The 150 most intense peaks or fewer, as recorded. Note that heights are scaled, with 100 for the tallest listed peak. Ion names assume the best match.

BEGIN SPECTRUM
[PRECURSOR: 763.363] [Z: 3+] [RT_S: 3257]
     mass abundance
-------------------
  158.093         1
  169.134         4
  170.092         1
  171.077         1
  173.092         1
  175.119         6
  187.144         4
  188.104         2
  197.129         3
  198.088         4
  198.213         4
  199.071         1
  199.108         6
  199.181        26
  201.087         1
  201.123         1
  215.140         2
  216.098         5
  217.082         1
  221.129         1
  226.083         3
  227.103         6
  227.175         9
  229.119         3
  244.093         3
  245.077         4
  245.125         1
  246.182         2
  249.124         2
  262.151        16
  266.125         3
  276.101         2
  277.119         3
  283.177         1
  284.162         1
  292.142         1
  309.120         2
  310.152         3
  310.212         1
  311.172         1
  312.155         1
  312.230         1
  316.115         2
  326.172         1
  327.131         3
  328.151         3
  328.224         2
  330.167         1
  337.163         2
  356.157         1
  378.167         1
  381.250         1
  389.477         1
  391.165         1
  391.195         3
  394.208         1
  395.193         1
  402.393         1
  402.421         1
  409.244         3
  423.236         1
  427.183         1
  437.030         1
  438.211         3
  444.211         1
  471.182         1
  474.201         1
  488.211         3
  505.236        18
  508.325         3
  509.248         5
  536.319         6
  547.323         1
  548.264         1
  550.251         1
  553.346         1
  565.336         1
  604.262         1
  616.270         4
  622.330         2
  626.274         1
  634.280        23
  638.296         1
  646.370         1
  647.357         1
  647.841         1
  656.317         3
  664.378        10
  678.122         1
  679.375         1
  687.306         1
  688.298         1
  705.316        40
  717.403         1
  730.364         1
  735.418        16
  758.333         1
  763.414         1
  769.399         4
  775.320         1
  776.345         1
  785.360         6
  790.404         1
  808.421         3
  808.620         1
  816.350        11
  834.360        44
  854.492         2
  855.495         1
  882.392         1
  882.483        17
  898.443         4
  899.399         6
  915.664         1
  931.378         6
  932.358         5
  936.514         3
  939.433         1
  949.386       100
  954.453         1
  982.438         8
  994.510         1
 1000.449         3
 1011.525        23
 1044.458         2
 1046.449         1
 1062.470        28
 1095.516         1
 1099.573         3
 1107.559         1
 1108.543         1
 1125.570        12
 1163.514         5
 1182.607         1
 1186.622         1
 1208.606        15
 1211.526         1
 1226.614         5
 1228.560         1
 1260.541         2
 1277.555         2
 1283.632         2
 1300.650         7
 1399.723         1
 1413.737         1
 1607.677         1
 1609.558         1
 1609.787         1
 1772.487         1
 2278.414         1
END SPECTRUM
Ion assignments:
y1 175.119
y2 262.151
y3 391.195
y4 505.236
y5 634.280
y6 705.316
y7 834.360
y8 949.386
y9 1062.470
y10 1163.514
y11 1277.555
b2 227.175
b3 328.224
b5 536.319
b6 664.378
b7 735.418
b8 882.483
b9 1011.525
b10 1125.570
b11 1226.614
y1-NH3 158.093
y2-NH3 245.125
y4-NH3 488.211
y5-H2O 616.270
y6-H2O 687.306
y7-H2O 816.350
y8-H2O 931.378
y8-NH3 932.358
y9-H2O 1044.458
y11-NH3 1260.541
y14-NH3 1607.677
b3-H2O 310.212
b4-H2O 381.250
b6-H2O 646.370
b6-NH3 647.357
b7-H2O 717.403
b10-H2O 1107.559
b10-NH3 1108.543
b11-H2O 1208.606
a2 199.181
a5 508.325
a8 854.492
int. TA 173.092
int. IT-CO 187.144
int. NT-CO 188.104
int. NT-H2O 198.088
int. ES-H2O 199.071
int. EA 201.087
int. LD-CO 201.123
int. IT 215.140
int. NT 216.098
int. ES 217.082
int. EN-H2O 226.083
int. LD 229.119
int. EN 244.093
int. DE 245.077
int. FE-CO 249.124
int. HQ 266.125
int. FE 277.119
int. TAH-H2O 292.142
int. TAH 310.152
int. TLD-H2O 312.155
int. DEA 316.115
int. TLD 330.167
int. AHQ 337.163
int. ITAH 423.236
int. TAHQ 438.211
int. NTLD 444.211
a8 iso1 855.495
Possible sequences:
  LITAHQAFENTLDEAENESR	very strong, 99%
Elemental formula: C96H150N28O37 | Share of listed intensity explained: 78% | Bond coverage: 17 of 19 | Protein: Putative alpha-actinin (G4VBW4) | Protein positions: 546-565 | Species: Schistosoma mansoni | Observed mass: 2287.067 Da | Stretches of unproven order: A4-H5
Probably co-isolated: VPETFETALNSYKENGVYVK (3+, m/z 763.39): b2 197.129, y2 246.182, b3 326.172, y3 409.244, y5 565.336, y6 679.375, y7 808.421, y8 936.514, y9 1099.573, y11 1300.650, y12 1413.737

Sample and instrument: This sample is of Schistosoma mansoni origin. The sample: material: esophageal fragment; time: adult, 45 days after mouse infection. The digesting enzyme was trypsin.